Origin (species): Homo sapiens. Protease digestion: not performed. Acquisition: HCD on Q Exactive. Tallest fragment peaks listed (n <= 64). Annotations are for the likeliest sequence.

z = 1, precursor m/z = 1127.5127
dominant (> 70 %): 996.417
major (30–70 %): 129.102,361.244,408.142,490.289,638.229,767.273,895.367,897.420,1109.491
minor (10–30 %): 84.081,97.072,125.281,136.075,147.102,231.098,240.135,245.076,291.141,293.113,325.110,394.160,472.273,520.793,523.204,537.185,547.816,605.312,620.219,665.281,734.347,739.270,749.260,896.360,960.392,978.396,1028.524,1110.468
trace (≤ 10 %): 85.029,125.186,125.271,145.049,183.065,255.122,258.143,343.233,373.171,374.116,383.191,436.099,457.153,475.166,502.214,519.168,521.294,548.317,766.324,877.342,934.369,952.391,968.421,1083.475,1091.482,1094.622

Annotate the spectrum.
361.244 (y3), 490.289 (y4), 605.312 (y5), 897.420 (y7), 231.098 (b2), 394.160 (b3), 523.204 (b4), 638.229 (b5), 767.273 (b6), 895.367 (b7), 996.417 (b8), 343.233 (y3-H2O), 472.273 (y4-H2O), 620.219 (b5-H2O), 749.260 (b6-H2O), 978.396 (b8-H2O), 968.421 (a8), 1109.491 (p-H2O), 240.135 (internal EK-H2O), 245.076 (internal ED), 258.143 (internal EK), 293.113 (internal EY), 373.171 (internal DEK), 374.116 (internal EDE), 408.142 (internal YED), 502.214 (internal EDEK), 537.185 (internal EYED), 84.081 (K-NH3 immonium), 136.075 (Y immonium)

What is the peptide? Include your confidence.
TEYEDEKTL, 0.99

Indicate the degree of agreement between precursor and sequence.
The calculated m/z is 1127.5103, so the error is +2.1 ppm.

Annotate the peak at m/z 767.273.
The ion at m/z 767.273 is b6, corresponding to the first 6 residues (TEYEDE), charge 1+.

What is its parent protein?
Angiogenic factor with G patch and FHA domains 1 (AGGF1, Q8N302), residues 574 to 582.

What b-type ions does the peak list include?
b2, b3, b4, b5, b6, b7 and b8.